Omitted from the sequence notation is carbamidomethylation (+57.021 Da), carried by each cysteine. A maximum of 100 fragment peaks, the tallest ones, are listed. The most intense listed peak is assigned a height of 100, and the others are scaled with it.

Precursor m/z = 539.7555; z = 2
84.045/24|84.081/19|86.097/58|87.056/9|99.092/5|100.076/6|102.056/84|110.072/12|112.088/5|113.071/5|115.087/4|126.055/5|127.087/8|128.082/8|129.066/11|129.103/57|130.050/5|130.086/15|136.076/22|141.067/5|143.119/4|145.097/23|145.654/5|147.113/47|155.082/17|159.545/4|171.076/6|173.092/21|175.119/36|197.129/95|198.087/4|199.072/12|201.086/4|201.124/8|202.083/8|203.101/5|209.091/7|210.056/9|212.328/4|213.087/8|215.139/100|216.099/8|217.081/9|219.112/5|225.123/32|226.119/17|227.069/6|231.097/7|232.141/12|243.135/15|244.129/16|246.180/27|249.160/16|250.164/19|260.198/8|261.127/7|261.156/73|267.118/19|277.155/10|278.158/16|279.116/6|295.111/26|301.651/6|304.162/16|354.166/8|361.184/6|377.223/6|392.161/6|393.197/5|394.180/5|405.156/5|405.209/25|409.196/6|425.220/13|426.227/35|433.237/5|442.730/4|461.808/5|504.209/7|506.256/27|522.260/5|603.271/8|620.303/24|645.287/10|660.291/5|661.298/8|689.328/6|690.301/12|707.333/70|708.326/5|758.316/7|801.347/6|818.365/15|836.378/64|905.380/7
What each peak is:
  84.045 immonium E-H2O
  86.097 immonium L/I
  87.056 immonium N
  102.056 a1
  112.088 immonium R-NH3
  175.119 y1
  215.139 a2
  225.123 b2-H2O
  243.135 b2
  301.651 y5-H2O²⁺
  304.162 y2
  354.166 y6²⁺
  405.209 y3
  506.256 y4
  603.271 y5-NH3
  620.303 y5
  689.328 y6-H2O
  690.301 y6-NH3
  707.333 y6
  758.316 b7-NH3
  818.365 y7-H2O
  836.378 y7
Proposed sequence: ELESNTTER (confidence 99%)
PTMs: none
Monoisotopic mass: 1077.4938 Da
Precursor error: +2.4 ppm
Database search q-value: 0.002
Protein match: t-SNARE coiled-coil homology domain-containing protein (vti-1, O18230)

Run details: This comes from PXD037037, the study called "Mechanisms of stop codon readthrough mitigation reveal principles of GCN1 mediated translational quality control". Organisms in this study: Caenorhabditis elegans and Homo sapiens. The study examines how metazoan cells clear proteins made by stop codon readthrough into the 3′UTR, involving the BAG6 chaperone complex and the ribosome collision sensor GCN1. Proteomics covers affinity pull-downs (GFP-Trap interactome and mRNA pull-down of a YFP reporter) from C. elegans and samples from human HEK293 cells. The protease used was trypsin. Instrument: Q Exactive HF (fragmentation by HCD).